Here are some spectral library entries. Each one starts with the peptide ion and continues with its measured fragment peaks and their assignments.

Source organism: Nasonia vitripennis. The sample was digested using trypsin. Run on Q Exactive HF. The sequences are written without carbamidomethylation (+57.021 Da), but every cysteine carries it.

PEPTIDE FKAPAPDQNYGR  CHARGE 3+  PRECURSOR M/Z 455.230
101.0713(0.209) "immonium Q";
112.0871(0.058) "immonium R-NH3";
115.0865(0.056);
120.0808(0.763) "immonium F";
129.1020(0.972);
130.0855(0.060);
136.0754(0.512) "immonium Y";
141.1017(0.369) "int AP-CO";
147.1119(0.058);
158.0921(0.113) "y1-NH3";
169.0967(0.488) "int AP";
175.1182(0.285) "y1";
185.0914(0.157) "int PD-CO";
208.6357(0.181);
213.0865(0.749) "int PD";
215.1136(0.065) "y2-NH3";
228.1336(0.156);
230.1121(0.059);
232.1397(0.585) "y2";
240.1339(0.220) "int APA";
244.1556(0.106);
275.1702(0.057);
276.1701(0.414) "b2";
284.1230(0.103) "int APD";
310.1484(0.067);
323.2054(0.057);
325.1876(0.236);
341.1445(0.147) "int PDQ";
347.2072(0.234) "b3";
368.2276(0.234) "int KAPA";
373.2229(0.055);
381.1757(0.121) "int PAPD";
395.2031(0.616) "y3";
396.2228(0.929);
402.1981(0.055);
413.2310(0.054);
416.6819(0.331) "y7-NH3 2+";
422.2363(0.060);
425.1953(0.485) "y7 2+";
444.2589(0.163) "b4";
452.2086(0.118);
492.2182(0.182) "y4-NH3";
498.2701(0.200) "b5-NH3";
501.2642(0.251);
509.2450(1.000) "y4";
515.2970(0.751) "b5";
520.2128(0.067);
552.3146(0.064);
569.3241(0.125);
570.3306(0.174);
591.2871(0.106);
596.3452(0.126);
597.3565(0.218);
598.3499(0.060);
603.2484(0.063);
620.2769(0.620) "y5-NH3";
637.3044(0.750) "y5";
717.2938(0.055);
727.3752(0.065) "b7";
735.3061(0.309) "y6-NH3";
738.3630(0.129);
752.3293(0.694) "y6";
832.3612(0.136) "y7-NH3";
849.3795(0.321) "y7"
Probability correct: 98%

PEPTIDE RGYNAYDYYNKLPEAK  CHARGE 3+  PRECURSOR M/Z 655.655
136.0645(0.041);
136.0754(1.000) "immonium Y";
147.1126(0.258) "y1";
175.1188(0.197);
200.1384(0.045) "y2-H2O";
201.1221(0.093) "y2-NH3";
215.1376(0.056);
215.1679(0.046);
218.1492(0.341) "y2";
226.1169(0.093);
227.1015(0.050) "int PE";
251.1016(0.045) "int YD-CO";
276.1654(0.038);
279.0955(0.113) "int YD";
298.1377(0.046) "int PEA";
299.1374(0.041);
304.1599(0.048);
388.1578(0.041);
444.2439(0.461) "y4";
457.1815(0.048);
475.1892(0.091);
491.2311(0.117) "b4";
506.2998(0.033);
534.2775(0.032) "a5";
545.7496(0.032);
557.3250(0.141) "y5";
562.2688(0.354) "b5";
563.2873(0.168) "y9 2+";
591.3239(0.100);
630.2655(0.035);
644.3667(0.033);
680.3159(0.037);
685.4179(0.127) "y6";
687.8306(0.033);
725.3290(0.120) "b6";
726.3438(0.034);
752.3508(0.053) "b12-H2O 2+";
752.8506(0.114) "b12-NH3 2+";
755.3980(0.033);
761.3553(0.117) "b12 2+";
772.4245(0.107);
799.4715(0.172) "y7";
801.8691(0.037);
803.3941(0.040);
818.9991(0.040);
840.3607(0.721) "b7";
842.3565(0.052);
863.5293(0.043);
908.4185(0.034);
935.4905(0.041);
962.5187(0.104) "y8";
1003.4266(0.329) "b8";
1016.4031(0.086);
1022.5192(0.040);
1137.5415(0.042);
1138.5173(0.046);
1166.4846(0.131) "b9";
1240.6132(0.042) "y10";
1280.5251(0.100) "b10";
1281.5267(0.122) "b10 iso1";
1297.5522(0.038);
1298.5596(0.048);
1408.6198(0.035) "b11";
1409.6003(0.033)
Probability correct: 99%

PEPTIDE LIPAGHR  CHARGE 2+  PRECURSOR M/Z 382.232
60.0450(0.010);
70.0658(0.285) "immonium P";
72.0814(0.050);
84.0813(0.091);
86.0969(0.477) "immonium L/I";
88.0397(0.041);
102.0552(0.013);
110.0713(0.035) "immonium H";
129.1020(0.128);
130.0866(0.014);
136.0755(0.033);
141.1020(0.100) "int PA-CO";
147.1124(0.032);
158.0920(0.039) "y1-NH3";
169.0971(0.080) "int PA";
175.1187(0.125) "y1";
199.1803(0.561) "a2";
215.1432(0.023);
227.1752(0.091) "b2";
240.1350(0.012);
260.1429(0.033);
269.1478(1.000) "y5 2+";
335.1818(0.013);
363.1762(0.028) "int PAGH";
369.1989(0.199) "y3";
416.2608(0.029);
440.2358(0.251) "y4";
442.7776(0.033);
519.2763(0.011);
520.2648(0.038) "y5-NH3";
537.2885(0.533) "y5";
576.2928(0.013)
Probability correct: 98%

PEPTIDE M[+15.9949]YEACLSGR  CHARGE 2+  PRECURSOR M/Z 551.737
84.0447(0.114) "immonium E-H2O";
84.0810(0.295);
86.0969(0.531) "immonium L/I";
102.0552(0.185) "immonium E";
110.0714(0.255);
120.0811(0.312);
129.0657(0.143);
129.1023(0.821);
130.0862(0.127);
133.0427(0.139) "immonium C(cam)";
136.0755(1.000) "immonium Y";
147.0763(0.247);
147.1128(0.325);
157.0609(0.148);
173.1271(0.091);
175.0709(0.264);
175.1190(0.335) "y1";
201.1229(0.141);
219.1126(0.115);
223.1071(0.314);
226.0816(0.063);
233.1642(0.386);
235.1075(0.302);
242.1854(0.139);
244.0925(0.353);
247.1083(0.056) "b2-CH4SO";
249.1598(0.314);
251.1026(0.129);
261.1588(0.245);
275.2081(0.206);
283.1101(0.350) "a2";
304.1295(0.059);
311.1064(0.147) "b2";
319.1709(0.067) "y3";
359.2414(0.068);
412.2123(0.067);
417.2444(0.059);
432.2574(0.110) "y4";
440.1474(0.064) "b3";
454.2620(0.117);
455.7257(0.060);
483.2099(0.117);
506.2739(0.053);
519.7350(0.168) "precursor-CH4SO 2+";
543.3179(0.156);
592.2845(0.155) "y5";
600.3677(0.184);
607.3195(0.405);
614.3605(0.261);
663.3224(0.414) "y6";
665.3002(0.113);
678.3577(0.586);
728.4606(0.058);
743.3739(0.059);
777.4229(0.068);
792.3618(0.416) "y7";
815.4568(0.105);
828.3150(0.271);
841.4186(0.164);
841.5678(0.100);
864.4496(0.070);
928.4542(0.132);
955.4227(0.066) "y8";
965.4107(0.128)
Probability correct: 99%